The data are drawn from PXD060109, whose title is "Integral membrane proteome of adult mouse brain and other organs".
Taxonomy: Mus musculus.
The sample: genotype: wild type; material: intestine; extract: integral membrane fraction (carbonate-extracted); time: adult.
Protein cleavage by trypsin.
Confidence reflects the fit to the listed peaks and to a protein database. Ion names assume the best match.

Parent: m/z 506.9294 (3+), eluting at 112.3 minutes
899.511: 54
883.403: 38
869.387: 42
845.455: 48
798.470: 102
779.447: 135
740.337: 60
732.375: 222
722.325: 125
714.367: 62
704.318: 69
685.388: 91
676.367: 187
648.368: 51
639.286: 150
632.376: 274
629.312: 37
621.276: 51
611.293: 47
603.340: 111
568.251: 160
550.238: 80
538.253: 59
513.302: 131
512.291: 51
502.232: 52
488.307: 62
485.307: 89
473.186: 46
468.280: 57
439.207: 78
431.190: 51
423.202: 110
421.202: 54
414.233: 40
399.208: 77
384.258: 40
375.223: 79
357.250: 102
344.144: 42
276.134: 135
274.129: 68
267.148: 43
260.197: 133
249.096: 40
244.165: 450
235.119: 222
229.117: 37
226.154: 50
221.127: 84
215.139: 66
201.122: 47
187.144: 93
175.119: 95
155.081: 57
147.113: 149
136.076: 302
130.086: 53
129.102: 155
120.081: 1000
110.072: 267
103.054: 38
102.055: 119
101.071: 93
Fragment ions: 147.113 = y1 +K | 244.165 = y2 +P | 357.250 = y3 +L | 485.307 = y4 +Q | 632.376 = y5 +F | 779.447 = y6 +F | 235.119 = b2 +HP | 439.207 = b4 +GF | 568.251 = b5 +E | 639.286 = b6 +A | 740.337 = b7 +T | 129.102 = y1-H2O | 130.086 = y1-NH3 | 226.154 = y2-H2O | 468.280 = y4-NH3 | 274.129 = b3-H2O | 421.202 = b4-H2O | 550.238 = b5-H2O | 621.276 = b6-H2O | 722.325 = b7-H2O | 869.387 = b8-H2O | 629.312 = b11-H2O²⁺ | 611.293 = a6 | 155.081 = int PG | 276.134 = int FQ | 423.202 = int FFQ | 431.190 = int PGFE | 502.232 = int PGFEA | 101.071 = imm Q | 102.055 = imm E | 110.072 = imm H | 120.081 = imm F
Best candidate: HPGFEATFFQLPK (high, 99%)
Explained intensity: 63% | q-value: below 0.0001
Further peaks fit a co-eluting peptide: KAALEYLEDIDLK [z=3] - 260.197 = y2 | 375.223 = y3 | 384.258 = b4 | 488.307 = y4 | 513.302 = b5 | 676.367 = b6 | 732.375 = y6 | 845.455 = y7